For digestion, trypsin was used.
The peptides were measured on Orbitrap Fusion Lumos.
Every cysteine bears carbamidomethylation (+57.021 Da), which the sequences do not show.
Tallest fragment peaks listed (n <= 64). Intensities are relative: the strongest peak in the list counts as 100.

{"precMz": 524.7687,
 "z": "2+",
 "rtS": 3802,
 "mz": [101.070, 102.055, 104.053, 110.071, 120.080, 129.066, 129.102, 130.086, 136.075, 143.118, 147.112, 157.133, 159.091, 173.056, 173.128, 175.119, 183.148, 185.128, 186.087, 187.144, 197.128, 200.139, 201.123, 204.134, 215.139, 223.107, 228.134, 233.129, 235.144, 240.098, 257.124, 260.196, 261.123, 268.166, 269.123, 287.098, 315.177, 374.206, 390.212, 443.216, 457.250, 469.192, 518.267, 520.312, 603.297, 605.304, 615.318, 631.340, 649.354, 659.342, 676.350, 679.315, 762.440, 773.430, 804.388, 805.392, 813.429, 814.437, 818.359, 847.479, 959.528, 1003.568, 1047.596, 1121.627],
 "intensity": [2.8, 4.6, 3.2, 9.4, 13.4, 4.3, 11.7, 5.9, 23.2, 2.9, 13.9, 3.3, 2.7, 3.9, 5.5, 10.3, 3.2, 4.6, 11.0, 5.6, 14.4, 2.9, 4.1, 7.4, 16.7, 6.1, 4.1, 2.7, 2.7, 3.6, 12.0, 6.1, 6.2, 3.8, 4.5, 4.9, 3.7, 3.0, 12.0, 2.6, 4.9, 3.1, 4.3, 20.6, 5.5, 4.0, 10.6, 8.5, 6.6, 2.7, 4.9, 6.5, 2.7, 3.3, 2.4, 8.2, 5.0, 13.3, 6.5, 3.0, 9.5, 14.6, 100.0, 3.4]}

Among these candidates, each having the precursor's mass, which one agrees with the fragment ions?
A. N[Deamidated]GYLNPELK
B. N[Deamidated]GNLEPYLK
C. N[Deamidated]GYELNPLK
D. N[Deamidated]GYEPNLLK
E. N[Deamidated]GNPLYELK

B, sequence N[Deamidated]GNLEPYLK.

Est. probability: 98%
Fragment assignments: y1 at 147.112, y2 at 260.196, y4 at 520.312, y5 at 649.354, y6 at 762.440, b2 at 173.056, b3 at 287.098, y1-H2O at 129.102, y1-NH3 at 130.086, y5-H2O at 631.340, imm E at 102.055, imm Y at 136.075